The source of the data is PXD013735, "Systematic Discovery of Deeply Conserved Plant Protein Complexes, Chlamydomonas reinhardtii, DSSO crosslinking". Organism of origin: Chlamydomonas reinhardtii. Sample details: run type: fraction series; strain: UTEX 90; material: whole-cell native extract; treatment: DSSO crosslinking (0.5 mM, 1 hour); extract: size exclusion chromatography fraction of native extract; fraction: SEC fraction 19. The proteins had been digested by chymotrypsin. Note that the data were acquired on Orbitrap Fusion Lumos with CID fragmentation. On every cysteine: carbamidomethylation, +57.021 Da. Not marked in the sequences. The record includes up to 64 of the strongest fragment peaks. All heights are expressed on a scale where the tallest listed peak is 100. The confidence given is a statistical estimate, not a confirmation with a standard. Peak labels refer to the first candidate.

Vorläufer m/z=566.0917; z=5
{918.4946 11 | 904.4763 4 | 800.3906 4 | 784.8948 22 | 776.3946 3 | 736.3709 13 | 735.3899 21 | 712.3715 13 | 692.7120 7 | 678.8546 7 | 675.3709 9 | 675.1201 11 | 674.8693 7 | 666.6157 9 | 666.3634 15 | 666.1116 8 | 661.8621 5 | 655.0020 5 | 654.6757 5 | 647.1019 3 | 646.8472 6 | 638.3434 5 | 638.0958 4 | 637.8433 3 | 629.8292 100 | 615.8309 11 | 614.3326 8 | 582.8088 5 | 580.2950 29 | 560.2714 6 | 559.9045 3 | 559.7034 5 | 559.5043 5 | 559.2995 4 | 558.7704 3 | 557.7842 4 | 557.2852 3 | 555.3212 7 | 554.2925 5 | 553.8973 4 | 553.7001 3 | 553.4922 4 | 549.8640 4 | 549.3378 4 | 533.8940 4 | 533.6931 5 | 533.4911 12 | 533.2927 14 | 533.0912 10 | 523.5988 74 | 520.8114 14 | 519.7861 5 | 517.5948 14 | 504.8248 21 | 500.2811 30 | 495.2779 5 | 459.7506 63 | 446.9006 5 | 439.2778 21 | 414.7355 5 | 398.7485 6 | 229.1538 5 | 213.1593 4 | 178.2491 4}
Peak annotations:
* 523.5988 = y13^3
* 580.2950 = b10^2
* 614.3326 = y10^2
* 629.8292 = b11^2
* 678.8546 = y11^2
* 736.3709 = y12^2
* 784.8948 = y13^2
* 800.3906 = b14^2
Sequence: GRFDREIDIGVPDETGRLEVM(ox)RIH
How sure: 60%
Competing matches: none